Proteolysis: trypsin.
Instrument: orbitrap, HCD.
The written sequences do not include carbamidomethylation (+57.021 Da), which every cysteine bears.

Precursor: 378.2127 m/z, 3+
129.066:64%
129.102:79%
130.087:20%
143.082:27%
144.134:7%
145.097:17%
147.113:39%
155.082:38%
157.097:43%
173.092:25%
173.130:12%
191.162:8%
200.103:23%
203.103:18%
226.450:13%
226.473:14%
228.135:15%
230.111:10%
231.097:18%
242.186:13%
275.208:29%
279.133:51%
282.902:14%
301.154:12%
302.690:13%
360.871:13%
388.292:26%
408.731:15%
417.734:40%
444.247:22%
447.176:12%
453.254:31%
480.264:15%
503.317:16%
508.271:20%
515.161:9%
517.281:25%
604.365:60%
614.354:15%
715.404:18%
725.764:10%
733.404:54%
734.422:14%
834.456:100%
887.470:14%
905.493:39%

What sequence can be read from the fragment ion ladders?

Neutral mass 1131.616 Da (precursor m/z 378.2127, 3+).

With water plus a proton (19.018) as the starting point, the y ladder from the C-terminus reads:
y1 147.113: +128.095 = K
y2 275.208: +128.095 = K
y3 388.292: +113.084 = L/I
y4 503.317: +115.025 = D
y5 604.365: +101.048 = T
y6 733.404: +129.039 = E
y7 834.456: +101.052 = T
y8 905.493: +71.037 = A
Gap between the last y ion and the whole peptide (MH+): 227.13 = a gap that may be A + R, or L/I + N, or Q + V (this step gives no order)

b ladder (N-terminus first), start = proton (1.007):
b(n) 157.097: +156.090 = a gap that may be R, or G + V (this step gives no order)
b(n) 228.135: +71.038 = A

The steps fix <156.090>AATETDLKK, where a mass stands for residues that they leave open. L = Leu or Ile.

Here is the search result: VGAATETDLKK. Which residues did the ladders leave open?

Gap 156.090 -> VG (156.090)
The peptide's calculated mass is 1131.614 Da.

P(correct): 99%
Ions assigned:
m/z 129.066: int. GA
m/z 129.102: a2
m/z 130.087: y1-NH3
m/z 143.082: int. AA
m/z 145.097: int. AT-CO
m/z 147.113: y1
m/z 155.082: int. AT-H2O
m/z 157.097: b2
m/z 173.092: int. AT
m/z 200.103: int. GAA
m/z 203.103: int. TE-CO
m/z 228.135: b3
m/z 231.097: int. TE
m/z 242.186: int. LK
m/z 275.208: y2
m/z 302.690: y5 2+
m/z 388.292: y3
m/z 408.731: y7-H2O 2+
m/z 417.734: y7 2+
m/z 444.247: y8-H2O 2+
m/z 447.176: int. TETD
m/z 453.254: y8 2+
m/z 503.317: y4
m/z 508.271: y10-H2O 2+
m/z 517.281: y10 2+
m/z 604.365: y5
m/z 715.404: y6-H2O
m/z 733.404: y6
m/z 834.456: y7
m/z 905.493: y8